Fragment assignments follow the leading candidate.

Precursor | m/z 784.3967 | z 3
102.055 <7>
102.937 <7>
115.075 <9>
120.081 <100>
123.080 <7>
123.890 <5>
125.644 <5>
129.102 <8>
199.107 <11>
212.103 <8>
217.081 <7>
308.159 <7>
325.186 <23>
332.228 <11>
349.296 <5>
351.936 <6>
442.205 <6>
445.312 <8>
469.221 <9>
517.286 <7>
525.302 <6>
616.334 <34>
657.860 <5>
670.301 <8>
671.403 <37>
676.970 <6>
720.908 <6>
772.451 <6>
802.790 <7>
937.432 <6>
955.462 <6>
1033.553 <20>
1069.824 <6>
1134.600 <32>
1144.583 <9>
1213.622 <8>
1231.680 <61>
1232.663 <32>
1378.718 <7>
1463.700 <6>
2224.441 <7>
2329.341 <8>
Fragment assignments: 120.08: imm(F); 1231.68: y12; 671.40: y6; 616.33: y12(2+); 1134.60: y11; 325.19: b3; 1033.55: y10; 199.11: int. PT; 332.23: y3; 445.31: y4; 670.30: b6; 129.10: y1-H2O; 212.10: b2; 217.08: int. SE; 1378.72: y13; 308.16: b3-NH3; 102.06: imm(E); 517.29: y10(2+); 772.45: y7; 525.30: int. PEIGK
Candidates, best first: {"NPISEETTTFPTGGFTPEIGKK": "99%"}
Elemental formula: C105H163N25O36 | Matched intensity: 71% | Neutral mass: 2350.168 Da | Order taken from the database: N1-P2, S4-E6, G13-F15, P17-E18, G20-K22

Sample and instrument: In terms of species, the sample is from Homo sapiens. Recorded for this sample: material: ejaculated spermatozoa. Frag. method: HCD.